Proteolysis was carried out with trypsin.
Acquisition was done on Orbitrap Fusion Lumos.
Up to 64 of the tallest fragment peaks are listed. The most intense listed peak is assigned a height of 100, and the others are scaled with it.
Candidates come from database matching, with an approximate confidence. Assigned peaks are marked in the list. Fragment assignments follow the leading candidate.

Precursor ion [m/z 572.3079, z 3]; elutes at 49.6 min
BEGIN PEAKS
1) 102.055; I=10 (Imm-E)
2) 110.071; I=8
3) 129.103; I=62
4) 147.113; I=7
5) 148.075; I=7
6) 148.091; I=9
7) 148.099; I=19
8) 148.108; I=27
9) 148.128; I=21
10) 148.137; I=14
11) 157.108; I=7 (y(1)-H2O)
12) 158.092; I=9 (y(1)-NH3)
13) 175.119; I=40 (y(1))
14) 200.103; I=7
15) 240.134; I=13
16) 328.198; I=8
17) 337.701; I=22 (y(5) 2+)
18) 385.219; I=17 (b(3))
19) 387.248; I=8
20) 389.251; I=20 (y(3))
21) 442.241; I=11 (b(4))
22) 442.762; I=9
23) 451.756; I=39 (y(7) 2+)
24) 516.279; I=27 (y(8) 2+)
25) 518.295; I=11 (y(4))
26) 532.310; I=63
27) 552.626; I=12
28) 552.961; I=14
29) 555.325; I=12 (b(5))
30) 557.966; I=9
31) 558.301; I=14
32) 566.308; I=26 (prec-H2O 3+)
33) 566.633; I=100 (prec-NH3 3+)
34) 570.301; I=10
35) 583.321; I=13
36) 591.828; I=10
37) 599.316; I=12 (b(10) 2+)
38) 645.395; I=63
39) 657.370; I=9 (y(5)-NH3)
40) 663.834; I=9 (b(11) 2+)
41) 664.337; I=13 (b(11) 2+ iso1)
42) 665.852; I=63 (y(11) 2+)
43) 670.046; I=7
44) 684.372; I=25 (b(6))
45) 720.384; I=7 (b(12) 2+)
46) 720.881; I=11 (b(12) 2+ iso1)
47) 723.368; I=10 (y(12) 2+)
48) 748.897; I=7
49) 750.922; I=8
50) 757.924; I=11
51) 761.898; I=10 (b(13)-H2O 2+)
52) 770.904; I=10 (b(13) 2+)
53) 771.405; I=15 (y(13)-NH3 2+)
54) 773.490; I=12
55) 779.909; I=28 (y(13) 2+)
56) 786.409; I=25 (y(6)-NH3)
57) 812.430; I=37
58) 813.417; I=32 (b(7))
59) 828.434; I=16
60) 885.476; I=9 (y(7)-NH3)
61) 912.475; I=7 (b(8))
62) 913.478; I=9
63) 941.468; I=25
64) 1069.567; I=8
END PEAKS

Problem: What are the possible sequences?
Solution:
  RLDGIEEVEREITR: firm

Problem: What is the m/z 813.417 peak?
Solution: m/z 813.417 = b(7); the first 7 residues (RLDGIEE), charge 1+.

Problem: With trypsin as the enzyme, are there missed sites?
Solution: 2 missed: after R1 and R10.